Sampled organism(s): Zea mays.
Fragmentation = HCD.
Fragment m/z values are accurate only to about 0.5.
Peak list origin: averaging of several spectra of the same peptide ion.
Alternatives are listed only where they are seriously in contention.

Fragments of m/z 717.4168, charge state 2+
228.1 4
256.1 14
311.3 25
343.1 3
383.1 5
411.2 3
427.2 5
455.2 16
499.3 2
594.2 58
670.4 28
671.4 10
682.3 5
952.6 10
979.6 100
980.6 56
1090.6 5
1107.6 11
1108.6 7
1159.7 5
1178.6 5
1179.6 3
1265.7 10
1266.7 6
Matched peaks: y8 (979.6); y8 isotope (980.6); y5 (670.4); b5 (455.2); b3 (256.1); y9 (1107.6); y11 (1265.7); y5 isotope (671.4); y9 isotope (1108.6); y11 isotope (1266.7); y10 (1178.6); y12++ (682.3); y9-NH3 (1090.6); a5 (427.2); a3 (228.1); y10 isotope (1179.6)
Best match: APSAQPLVPWIVR
Conf.: 0.99
Next best: -
Modifications: none
Monoisotopic mass: 1432.8191 Da
Intensity explained: 72%
Cleavages seen: 6 of 12